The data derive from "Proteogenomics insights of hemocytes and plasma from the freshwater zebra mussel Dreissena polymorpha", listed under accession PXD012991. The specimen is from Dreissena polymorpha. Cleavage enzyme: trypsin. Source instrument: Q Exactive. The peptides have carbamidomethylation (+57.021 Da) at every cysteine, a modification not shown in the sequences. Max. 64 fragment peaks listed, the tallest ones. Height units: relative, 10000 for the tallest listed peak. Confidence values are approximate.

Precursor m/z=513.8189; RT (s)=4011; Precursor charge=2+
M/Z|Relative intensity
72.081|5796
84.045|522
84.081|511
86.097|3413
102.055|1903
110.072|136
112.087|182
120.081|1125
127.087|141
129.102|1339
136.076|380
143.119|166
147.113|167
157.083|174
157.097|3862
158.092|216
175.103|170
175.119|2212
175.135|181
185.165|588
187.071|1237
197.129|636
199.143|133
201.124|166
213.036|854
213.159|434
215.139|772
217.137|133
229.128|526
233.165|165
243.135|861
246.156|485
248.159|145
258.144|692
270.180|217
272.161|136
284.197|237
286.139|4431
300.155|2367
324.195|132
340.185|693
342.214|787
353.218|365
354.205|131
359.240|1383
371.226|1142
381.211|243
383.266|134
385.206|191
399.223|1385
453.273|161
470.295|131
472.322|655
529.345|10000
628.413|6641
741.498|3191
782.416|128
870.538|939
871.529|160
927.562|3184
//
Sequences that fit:
  VGELVGILAR (prob. 99%)
Formula: C46H83N13O13
Error: -0.1 ppm
Backbone bonds with an ion: 9 of 9
Organism: Dreissena polymorpha
Order not fixed by the main ion series: none
Peak assignments: 529.345 [y5] | 628.413 [y6] | 72.081 [immonium V] | 286.139 [b3] | 157.097 [b2] | 86.097 [immonium L/I] | 741.498 [y7] | 927.562 [y9] | 300.155 [internal-GEL] | 175.119 [y1] | 102.055 [immonium E] | 399.223 [b4] | 359.240 [y3] | 129.102 [a2] | 187.071 [internal-GE] | 371.226 [a4] | 870.538 [y8] | 243.135 [internal-EL] | 342.214 [y3-NH3] | 215.139 [internal-EL-CO] | 258.144 [a3] | 472.322 [y4] | 185.165 [internal-LV-CO] | 229.128 [y2-NH3] | 84.045 [immonium E-H2O] | 246.156 [y2] | 213.159 [internal-LV] | 381.211 [b4-H2O] | 284.197 [internal-GIL] | 270.180 [internal-LVG] | 158.092 [y1-NH3] | 112.087 [immonium R-NH3] | 383.266 [internal-LVGI]